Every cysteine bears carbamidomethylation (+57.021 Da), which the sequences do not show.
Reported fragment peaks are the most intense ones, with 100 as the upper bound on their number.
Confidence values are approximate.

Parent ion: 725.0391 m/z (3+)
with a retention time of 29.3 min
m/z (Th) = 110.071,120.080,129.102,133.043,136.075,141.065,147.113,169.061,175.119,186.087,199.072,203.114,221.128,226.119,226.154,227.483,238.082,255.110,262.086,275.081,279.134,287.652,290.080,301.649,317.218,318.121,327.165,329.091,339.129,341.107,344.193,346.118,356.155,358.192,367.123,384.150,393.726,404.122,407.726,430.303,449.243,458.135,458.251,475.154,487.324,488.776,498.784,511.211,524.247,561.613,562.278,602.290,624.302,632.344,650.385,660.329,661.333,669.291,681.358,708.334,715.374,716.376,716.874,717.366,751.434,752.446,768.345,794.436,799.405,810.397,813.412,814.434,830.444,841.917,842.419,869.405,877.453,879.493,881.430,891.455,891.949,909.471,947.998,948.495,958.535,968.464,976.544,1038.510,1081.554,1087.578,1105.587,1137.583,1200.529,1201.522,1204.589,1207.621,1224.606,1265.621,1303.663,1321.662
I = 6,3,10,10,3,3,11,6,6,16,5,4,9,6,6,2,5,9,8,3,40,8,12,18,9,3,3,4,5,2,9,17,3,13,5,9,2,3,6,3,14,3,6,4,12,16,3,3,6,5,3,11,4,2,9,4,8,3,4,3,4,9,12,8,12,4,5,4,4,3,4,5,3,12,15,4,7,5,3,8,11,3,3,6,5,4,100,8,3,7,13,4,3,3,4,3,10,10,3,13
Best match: RNHGHIVTVASVCGHGVIPY
Confidence: 85%
Alternative assignments: anything else 15%
Mods: only the fixed ones | Elemental formula: C95H149N31O26S | Monoisotopic mass: 2172.1011 Da | Precursor error: -2.6 ppm | Intensity explained: 28% | Bonds covered: 9 of 19 | Protein: 17beta-estradiol 17-dehydrogenase (HSD17B13, Q29RS1) | Organism: Bos taurus | Cleavage: one end was not made by the enzyme
What each peak is:
immonium H: 110.071
immonium C(cam): 133.043
immonium Y: 136.075
y2: 279.134
b5^2+: 301.649
b6^2+: 358.192
b7^2+: 407.726
b8-H2O^2+: 449.243
b8^2+: 458.251
b9-H2O^2+: 498.784
b5: 602.290
b6: 715.374
b13^2+: 716.376
b13^2+ M+1: 716.874
b15^2+: 813.412
b7: 814.434
b16^2+: 841.917
b16^2+ M+1: 842.419
b17^2+: 891.455
b17^2+ M+1: 891.949
b18^2+: 947.998
b18^2+ M+1: 948.495

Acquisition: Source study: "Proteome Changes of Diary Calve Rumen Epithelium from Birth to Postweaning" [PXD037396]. Taxon: Bos taurus. Recorded for this sample: strain: Holstein; material: rumen epithelium. The protease used was trypsin. Fragment spectra were generated by HCD and measured on Q Exactive HF.